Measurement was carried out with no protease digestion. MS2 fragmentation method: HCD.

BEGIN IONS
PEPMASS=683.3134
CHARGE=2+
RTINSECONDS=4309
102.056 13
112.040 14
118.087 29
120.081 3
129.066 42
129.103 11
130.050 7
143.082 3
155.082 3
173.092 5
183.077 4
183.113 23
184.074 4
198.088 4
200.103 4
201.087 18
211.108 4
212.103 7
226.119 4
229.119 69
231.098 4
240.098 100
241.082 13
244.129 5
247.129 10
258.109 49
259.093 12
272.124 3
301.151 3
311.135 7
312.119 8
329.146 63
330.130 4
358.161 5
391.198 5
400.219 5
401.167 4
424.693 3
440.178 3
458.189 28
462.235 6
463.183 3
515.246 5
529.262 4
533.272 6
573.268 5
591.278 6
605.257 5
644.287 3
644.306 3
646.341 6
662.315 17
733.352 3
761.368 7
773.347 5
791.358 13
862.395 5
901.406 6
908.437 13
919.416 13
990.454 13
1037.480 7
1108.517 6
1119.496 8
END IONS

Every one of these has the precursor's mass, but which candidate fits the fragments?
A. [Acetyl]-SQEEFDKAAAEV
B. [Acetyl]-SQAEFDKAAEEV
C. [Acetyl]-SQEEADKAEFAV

The answer is [Acetyl]-SQAEFDKAAEEV, option B.

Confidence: very strong, 99%
Marked peaks:
118.087 y1
247.129 y2
646.341 y6
761.368 y7
908.437 y8
1037.480 y9
1108.517 y10
130.050 b1
258.109 b2
329.146 b3
458.189 b4
605.257 b5
424.693 b7 2+
919.416 b8
990.454 b9
1119.496 b10
229.119 y2-H2O
358.161 y3-H2O
240.098 b2-H2O
241.082 b2-NH3
311.135 b3-H2O
312.119 b3-NH3
440.178 b4-H2O
901.406 b8-H2O
102.056 a1
301.151 a3
143.082 int AA
173.092 int AE-CO
183.077 int AE-H2O
200.103 int QA
201.087 int AE
231.098 int EE-CO
244.129 int DK
259.093 int EE
272.124 int AAE
330.130 int AEE
391.198 int FDK
400.219 int KAAE
401.167 int AAEE
462.235 int FDKA
463.183 int AEFD
120.081 immonium F